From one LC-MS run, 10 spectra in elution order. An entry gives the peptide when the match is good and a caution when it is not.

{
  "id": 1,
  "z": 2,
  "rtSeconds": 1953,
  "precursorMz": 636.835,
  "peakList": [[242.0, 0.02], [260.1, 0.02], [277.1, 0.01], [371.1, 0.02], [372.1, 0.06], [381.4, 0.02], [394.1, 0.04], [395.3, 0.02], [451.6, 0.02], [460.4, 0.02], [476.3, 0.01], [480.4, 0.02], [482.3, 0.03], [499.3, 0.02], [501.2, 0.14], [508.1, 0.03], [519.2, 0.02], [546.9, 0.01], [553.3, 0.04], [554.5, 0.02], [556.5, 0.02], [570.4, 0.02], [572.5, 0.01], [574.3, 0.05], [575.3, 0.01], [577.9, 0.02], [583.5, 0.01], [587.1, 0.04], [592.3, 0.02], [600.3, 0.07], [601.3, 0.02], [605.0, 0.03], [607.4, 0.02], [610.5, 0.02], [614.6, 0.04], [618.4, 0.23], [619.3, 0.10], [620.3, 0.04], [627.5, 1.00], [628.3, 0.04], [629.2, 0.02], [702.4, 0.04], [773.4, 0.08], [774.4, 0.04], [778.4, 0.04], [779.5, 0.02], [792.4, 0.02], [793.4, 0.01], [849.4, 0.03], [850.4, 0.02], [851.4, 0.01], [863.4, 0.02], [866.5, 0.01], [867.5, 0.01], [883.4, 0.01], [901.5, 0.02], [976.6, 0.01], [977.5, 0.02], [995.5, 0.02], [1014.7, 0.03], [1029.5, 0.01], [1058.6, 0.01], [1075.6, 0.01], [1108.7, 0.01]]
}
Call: QELQAQNAELK via the M+1 peak (confident)
Modifications: none | Explained intensity: 50% | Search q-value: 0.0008 | Protein's organism: Bacillus subtilis | Order not fixed by the main ion series: Q1-E2, N7-K11
Fragment assignments: y5 574.3, y6 702.4, y7 773.4, y8 901.5, y9 1014.7, y9++ 508.1, b5 570.4, y3-NH3 372.1, b4-NH3 482.3, b5-NH3 553.3, precursor-H2O++ 627.5, y5 iso1 575.3, y7 iso1 774.4

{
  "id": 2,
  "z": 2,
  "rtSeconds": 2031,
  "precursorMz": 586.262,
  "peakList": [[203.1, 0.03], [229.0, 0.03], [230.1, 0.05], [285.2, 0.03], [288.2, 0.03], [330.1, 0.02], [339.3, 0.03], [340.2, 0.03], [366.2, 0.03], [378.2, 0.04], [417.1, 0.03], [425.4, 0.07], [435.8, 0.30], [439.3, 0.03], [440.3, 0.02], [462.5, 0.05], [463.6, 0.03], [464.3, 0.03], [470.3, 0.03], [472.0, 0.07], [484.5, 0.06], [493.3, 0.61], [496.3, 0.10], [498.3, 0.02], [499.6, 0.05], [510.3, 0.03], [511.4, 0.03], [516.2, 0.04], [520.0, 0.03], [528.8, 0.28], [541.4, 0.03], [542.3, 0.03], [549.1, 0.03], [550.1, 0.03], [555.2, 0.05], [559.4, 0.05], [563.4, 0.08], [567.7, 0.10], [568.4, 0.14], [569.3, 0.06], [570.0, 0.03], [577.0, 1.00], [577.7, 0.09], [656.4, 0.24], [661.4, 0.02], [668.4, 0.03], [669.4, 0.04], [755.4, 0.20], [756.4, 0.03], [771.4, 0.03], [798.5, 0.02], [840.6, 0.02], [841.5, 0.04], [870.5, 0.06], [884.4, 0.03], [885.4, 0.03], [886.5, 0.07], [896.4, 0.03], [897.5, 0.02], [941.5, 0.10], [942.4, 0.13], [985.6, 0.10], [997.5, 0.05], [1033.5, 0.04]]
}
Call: DAN[+0.9840]DVC[+57.0215]AHIR (confident)
Modifications: deamidation on N3 and carbamidomethylation on C6 | Explained intensity: 61% | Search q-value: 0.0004 | Protein's organism: Bacillus subtilis | Order not fixed by the main ion series: none
Fragment assignments: y2 288.2, y3 425.4, y4 496.3, y5 656.4, y6 755.4, y6++ 378.2, y7 870.5, y7++ 435.8, y8 985.6, y8++ 493.3, y9++ 528.8, b4 417.1, b5 516.2, b8 884.4, b9 997.5, b3-NH3 285.2, precursor-H2O++ 577.0, y6 iso1 756.4

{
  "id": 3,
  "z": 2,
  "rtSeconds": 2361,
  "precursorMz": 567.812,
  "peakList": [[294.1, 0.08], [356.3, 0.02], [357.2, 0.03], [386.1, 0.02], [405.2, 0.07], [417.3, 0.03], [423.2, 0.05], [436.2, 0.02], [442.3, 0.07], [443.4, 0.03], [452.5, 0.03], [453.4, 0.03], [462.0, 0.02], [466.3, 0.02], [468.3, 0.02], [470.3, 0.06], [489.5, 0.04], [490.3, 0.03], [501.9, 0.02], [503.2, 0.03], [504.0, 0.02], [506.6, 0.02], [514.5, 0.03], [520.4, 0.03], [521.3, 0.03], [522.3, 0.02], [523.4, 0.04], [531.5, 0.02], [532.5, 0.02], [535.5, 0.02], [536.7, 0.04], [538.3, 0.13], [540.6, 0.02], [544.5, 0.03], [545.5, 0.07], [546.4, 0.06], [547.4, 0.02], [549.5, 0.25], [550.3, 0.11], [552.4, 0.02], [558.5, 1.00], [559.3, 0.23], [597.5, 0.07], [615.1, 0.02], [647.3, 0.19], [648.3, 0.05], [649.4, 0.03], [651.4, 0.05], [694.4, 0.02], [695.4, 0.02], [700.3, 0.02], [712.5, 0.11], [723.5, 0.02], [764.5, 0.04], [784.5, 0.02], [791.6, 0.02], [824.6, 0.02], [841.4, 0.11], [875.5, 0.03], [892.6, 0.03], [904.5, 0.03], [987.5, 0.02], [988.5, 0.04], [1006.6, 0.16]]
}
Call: KNQLIN[+0.9840]EFK (confident)
Modifications: deamidation on N6 | Explained intensity: 48% | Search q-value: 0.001 | Protein's organism: Bacillus subtilis | Order not fixed by the main ion series: N2-Q3, F8-K9
Fragment assignments: y2 294.1, y3 423.2, y4 538.3, y5 651.4, y6 764.5, y8 1006.6, b5 597.5, b6 712.5, b7 841.4, y3-H2O 405.2, y7-NH3 875.5, b4-H2O 466.3, b6-H2O 694.4, precursor-H2O++ 558.5

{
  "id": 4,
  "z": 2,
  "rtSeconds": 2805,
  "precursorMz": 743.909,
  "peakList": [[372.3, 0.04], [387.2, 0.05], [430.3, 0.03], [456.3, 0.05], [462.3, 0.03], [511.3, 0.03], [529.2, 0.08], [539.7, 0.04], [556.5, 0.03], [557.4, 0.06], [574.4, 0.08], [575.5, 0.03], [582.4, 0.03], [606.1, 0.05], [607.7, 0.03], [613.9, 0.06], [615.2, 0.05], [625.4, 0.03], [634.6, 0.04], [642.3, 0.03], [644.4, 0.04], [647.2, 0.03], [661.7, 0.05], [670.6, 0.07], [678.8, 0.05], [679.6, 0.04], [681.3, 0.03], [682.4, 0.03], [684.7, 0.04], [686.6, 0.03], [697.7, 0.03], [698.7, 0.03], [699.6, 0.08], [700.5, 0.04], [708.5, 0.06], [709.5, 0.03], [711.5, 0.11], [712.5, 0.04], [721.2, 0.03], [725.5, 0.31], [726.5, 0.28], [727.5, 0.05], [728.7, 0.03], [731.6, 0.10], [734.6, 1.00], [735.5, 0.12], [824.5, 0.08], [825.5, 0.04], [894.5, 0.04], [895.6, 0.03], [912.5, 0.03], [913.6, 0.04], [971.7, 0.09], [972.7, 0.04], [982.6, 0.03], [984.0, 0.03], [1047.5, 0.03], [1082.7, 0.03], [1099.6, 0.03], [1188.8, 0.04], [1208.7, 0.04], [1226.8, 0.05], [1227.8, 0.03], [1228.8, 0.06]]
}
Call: EKEQFLHSAGVLK via the M+1 peak (confident)
Modifications: none | Explained intensity: 46% | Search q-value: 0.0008 | Protein's organism: Bacillus subtilis | Order not fixed by the main ion series: E1-K2, S8-V11, L12-K13
Fragment assignments: y6 574.4, y7 711.5, y8 824.5, y9 971.7, y11 1228.8, b3 387.2, b7 912.5, b11 1226.8, y6-H2O 556.5, y6-NH3 557.4, y10-NH3 1082.7, b5-H2O 644.4, b7-H2O 894.5, b8-NH3 982.6, b11-H2O 1208.7, precursor-H2O++ 734.6, y6 iso1 575.5, y7 iso1 712.5, y8 iso1 825.5, y9 iso1 972.7, b11 iso1 1227.8

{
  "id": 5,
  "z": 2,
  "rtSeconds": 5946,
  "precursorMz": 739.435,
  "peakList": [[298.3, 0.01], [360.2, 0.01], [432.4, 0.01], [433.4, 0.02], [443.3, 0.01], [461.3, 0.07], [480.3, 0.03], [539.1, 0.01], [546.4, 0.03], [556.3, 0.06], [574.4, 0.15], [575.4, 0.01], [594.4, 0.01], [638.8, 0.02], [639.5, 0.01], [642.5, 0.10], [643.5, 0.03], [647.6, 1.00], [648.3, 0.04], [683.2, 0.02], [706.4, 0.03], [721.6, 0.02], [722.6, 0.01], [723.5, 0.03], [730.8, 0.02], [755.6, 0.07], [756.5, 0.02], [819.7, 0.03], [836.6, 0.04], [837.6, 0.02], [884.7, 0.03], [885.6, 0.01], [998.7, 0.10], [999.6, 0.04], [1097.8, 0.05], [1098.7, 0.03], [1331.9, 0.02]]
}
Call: LAPVVNELPIEGVK (confident)
Modifications: none | Explained intensity: 77% | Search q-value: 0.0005 | Protein's organism: Bacillus subtilis | Order not fixed by the main ion series: P3-V4, P9-I10, E11-V13
Fragment assignments: y4 432.4, y6 642.5, y7 755.6, y8 884.7, y9 998.7, y10 1097.8, y12++ 647.6, y13++ 683.2, b5 480.3, b6 594.4, b7 723.5, b8 836.6, b13 1331.9, b7-NH3 706.4, b8-NH3 819.7, y6 iso1 643.5, y7 iso1 756.5, b8 iso1 837.6, y8 iso1 885.6, y9 iso1 999.6, y10 iso1 1098.7

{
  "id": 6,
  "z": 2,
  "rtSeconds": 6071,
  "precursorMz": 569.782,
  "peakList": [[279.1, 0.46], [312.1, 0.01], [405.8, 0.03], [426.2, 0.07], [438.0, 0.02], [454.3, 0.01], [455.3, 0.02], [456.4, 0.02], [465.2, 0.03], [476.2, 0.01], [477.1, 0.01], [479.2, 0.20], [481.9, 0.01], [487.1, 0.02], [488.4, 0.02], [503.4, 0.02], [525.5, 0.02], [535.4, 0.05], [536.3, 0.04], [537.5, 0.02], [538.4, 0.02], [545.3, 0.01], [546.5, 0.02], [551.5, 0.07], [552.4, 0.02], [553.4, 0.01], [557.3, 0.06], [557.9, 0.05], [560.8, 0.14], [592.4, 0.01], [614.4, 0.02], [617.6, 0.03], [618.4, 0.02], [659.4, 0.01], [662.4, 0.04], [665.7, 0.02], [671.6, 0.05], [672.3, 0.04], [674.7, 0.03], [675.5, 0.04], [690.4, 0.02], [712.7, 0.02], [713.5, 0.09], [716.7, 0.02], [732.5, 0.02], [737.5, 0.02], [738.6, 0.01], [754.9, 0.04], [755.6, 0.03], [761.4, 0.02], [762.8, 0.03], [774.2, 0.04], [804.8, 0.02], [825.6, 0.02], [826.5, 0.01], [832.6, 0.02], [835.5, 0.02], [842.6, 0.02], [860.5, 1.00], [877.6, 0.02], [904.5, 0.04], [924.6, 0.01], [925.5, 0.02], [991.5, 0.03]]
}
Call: FSELHVFPY (confident)
Modifications: none | Explained intensity: 61% | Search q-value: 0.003 | Protein's organism: Bacillus subtilis | Order not fixed by the main ion series: E3-L4, H5-V6
Fragment assignments: y2 279.1, y3 426.2, y5 662.4, y7 904.5, y8 991.5, b6 713.5, b7 860.5, b8++ 479.2, precursor-H2O++ 560.8

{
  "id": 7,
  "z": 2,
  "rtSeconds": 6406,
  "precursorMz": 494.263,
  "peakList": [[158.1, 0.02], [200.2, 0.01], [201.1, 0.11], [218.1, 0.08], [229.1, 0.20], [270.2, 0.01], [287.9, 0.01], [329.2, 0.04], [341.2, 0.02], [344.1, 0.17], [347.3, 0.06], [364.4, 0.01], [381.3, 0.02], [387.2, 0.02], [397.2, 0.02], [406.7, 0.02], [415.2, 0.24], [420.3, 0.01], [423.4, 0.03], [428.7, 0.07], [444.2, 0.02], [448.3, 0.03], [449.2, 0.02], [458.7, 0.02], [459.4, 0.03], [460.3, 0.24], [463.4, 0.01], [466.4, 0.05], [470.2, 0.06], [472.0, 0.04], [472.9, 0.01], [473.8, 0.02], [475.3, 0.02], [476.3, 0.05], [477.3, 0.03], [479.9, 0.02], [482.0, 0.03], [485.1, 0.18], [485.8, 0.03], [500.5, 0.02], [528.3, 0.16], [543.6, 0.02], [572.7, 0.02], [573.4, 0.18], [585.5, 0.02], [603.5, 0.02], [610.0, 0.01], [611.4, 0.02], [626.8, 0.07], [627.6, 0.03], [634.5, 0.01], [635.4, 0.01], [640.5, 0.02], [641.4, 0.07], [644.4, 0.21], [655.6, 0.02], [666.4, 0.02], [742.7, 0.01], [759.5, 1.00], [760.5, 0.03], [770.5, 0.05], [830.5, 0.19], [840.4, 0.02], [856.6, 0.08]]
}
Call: [+26.0157]-MADAILEAK (probable)
Modifications: an acetaldehyde adduct on the N-terminus | Explained intensity: 73% | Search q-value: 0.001 | Protein's organism: Bacillus subtilis | Order not fixed by the main ion series: A8-K9
Fragment assignments: y2 218.1, y3 347.3, y4 460.3, y5 573.4, y6 644.4, y7 759.5, y8 830.5, b1 158.1, b2 229.1, b3 344.1, b4 415.2, b5 528.3, b6 641.4, b7 770.5, y3-H2O 329.2, a2 201.1, precursor-H2O++ 485.1, y7 iso1 760.5

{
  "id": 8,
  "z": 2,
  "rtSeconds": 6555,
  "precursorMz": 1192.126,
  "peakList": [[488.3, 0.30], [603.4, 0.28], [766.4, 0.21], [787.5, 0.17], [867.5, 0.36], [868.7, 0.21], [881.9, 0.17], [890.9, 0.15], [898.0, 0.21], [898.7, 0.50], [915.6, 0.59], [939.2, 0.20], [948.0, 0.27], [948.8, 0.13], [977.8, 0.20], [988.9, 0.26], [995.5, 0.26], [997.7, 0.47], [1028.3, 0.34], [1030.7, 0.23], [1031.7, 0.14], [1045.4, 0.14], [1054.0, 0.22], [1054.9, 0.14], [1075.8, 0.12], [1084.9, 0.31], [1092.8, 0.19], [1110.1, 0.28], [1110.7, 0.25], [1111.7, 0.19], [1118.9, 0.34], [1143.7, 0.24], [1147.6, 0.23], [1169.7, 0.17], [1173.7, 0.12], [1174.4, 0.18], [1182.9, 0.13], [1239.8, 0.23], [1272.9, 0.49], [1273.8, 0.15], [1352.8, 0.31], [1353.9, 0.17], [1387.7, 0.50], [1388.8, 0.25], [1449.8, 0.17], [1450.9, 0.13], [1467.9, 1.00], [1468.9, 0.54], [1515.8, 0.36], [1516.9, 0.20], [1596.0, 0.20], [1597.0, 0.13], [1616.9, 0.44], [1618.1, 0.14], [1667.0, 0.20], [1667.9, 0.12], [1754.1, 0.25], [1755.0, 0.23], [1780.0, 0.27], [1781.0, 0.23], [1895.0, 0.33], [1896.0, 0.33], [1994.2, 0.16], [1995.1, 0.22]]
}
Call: TIITAEHTKDELDQALDVIEK via the M+1 peak (confident)
Modifications: none | Explained intensity: 79% | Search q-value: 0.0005 | Protein's organism: Bacillus subtilis | Order not fixed by the main ion series: T1-I2, T4-E6, I19-E20
Fragment assignments: y4 488.3, y5 603.4, y7 787.5, y8 915.6, y9 1030.7, y10 1143.7, y11 1272.9, y12 1387.7, y13 1515.8, y14 1616.9, y15 1754.1, y18++ 1028.3, y19++ 1084.9, b7 766.4, b8 867.5, b9 995.5, b10 1110.7, b11 1239.8, b12 1352.8, b13 1467.9, b14 1596.0, b15 1667.0, b16 1780.0, b17 1895.0, b17++ 948.0, b18 1994.2, b18++ 997.7, b20++ 1118.9, y19-H2O++ 1075.8, b13-H2O 1449.8, y17++ or b9-H2O 977.8, precursor-H2O++ 1182.9, y9 iso1 1031.7, b10 iso1 1111.7, y11 iso1 1273.8, b12 iso1 1353.9, y12 iso1 1388.8, b13-H2O iso1 1450.9, b13 iso1 1468.9, y13 iso1 1516.9, b14 iso1 1597.0, y14 iso1 1618.1, b15 iso1 1667.9, y15 iso1 1755.0, b16 iso1 1781.0, b17 iso1 1896.0, b18 iso1 1995.1

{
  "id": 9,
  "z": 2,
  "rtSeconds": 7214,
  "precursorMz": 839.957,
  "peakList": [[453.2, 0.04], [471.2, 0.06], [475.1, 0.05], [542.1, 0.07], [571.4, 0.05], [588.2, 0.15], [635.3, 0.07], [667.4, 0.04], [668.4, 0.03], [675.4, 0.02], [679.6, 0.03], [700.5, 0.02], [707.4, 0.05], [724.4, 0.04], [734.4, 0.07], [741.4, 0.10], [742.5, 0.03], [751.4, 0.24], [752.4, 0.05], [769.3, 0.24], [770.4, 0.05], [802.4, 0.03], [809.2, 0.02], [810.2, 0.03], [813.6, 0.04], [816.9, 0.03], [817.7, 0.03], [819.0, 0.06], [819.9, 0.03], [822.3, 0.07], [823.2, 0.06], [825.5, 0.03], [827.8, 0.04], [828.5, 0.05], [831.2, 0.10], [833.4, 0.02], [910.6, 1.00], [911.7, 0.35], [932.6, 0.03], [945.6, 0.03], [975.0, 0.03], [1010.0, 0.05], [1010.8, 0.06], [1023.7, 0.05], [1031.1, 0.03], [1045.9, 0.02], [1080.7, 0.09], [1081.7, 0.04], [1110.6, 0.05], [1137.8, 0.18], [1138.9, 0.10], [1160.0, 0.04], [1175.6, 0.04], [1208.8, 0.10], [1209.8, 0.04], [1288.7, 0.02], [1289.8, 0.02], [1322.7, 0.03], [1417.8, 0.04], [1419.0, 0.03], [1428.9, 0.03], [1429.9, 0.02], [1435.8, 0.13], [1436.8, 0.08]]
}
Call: [+57.0215]-YSYAGGIPLETLIPK (possible)
Fragment assignments: y6 700.5, y7 813.6, y8 910.6, y9 1023.7, y10 1080.7, y11 1137.8, y12 1208.8, b3 471.2, b7 769.3, b12 1322.7, b13 1435.8, b3-H2O 453.2, b7-H2O 751.4, b13-H2O 1417.8, a7 741.4, precursor-H2O++ 831.2, b7-H2O iso1 752.4, b7 iso1 770.4, y8 iso1 911.7, y10 iso1 1081.7, y11 iso1 1138.9, y12 iso1 1209.8, b13-H2O iso1 1419.0, b13 iso1 1436.8

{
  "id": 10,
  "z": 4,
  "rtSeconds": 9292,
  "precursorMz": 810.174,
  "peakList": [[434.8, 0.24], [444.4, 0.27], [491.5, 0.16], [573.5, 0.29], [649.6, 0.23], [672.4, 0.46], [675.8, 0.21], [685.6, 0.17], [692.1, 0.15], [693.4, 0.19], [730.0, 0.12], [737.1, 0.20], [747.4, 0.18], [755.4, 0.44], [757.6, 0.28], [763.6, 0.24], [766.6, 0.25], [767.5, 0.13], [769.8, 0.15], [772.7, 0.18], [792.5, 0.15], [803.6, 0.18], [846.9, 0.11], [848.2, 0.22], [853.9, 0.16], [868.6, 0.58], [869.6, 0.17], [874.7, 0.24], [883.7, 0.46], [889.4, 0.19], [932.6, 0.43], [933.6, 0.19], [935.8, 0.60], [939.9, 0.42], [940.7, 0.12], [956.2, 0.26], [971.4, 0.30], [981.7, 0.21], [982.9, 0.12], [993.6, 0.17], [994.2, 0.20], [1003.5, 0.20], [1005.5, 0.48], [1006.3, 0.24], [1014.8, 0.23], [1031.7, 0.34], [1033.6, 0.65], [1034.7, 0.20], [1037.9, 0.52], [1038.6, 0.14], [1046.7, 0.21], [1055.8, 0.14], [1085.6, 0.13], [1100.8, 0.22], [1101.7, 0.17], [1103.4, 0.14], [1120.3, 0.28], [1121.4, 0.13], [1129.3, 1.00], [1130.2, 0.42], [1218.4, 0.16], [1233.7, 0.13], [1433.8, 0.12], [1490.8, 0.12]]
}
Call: KGGGEIVNLLGN[+0.9840]GSAYYAPAASLTEMVEAILK (probable)
Modifications: deamidation on N12 | Explained intensity: 64% | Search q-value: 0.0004 | Protein's organism: Bacillus subtilis | Order not fixed by the main ion series: K1-N8, N12-G13, P19-A21, A29-K32
Fragment assignments: y4 444.4, y5 573.5, y6 672.4, y7 803.6, y8 932.6, y9 1033.6, y11 1233.7, y14++ 737.1, y15++ 772.7, y16++ 853.9, y17++ 935.8, y18++ 971.4, y19++ 1014.8, y21++ 1100.8, y22++ 1129.3, b8 755.4, b9 868.6, b9++ 434.8, b10 981.7, b10++ 491.5, b11 1038.6, b14++ 649.6, b16++ 766.6, b17++ 848.2, b18++ 883.7, b22++ 1046.7, b23++ 1103.4, b25++ 1218.4, y22-H2O++ 1120.3, b16-H2O++ 757.6, b18-H2O++ 874.7, b21-H2O++ 994.2, b9 iso1 869.6, y8 iso1 933.6, b10 iso1 982.9, y9 iso1 1034.7

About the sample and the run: Taxonomy: Bacillus subtilis subsp. subtilis str. 168. Conditions of this sample: strain: 168 trp+; material: cells; extract: trypsin digest; method: LTQ Orbitrap Elite, CID. The peptides result from digestion with trypsin. The technique used to fragment the peptides was CID. Expect fragment mass errors of up to 0.5 m/z.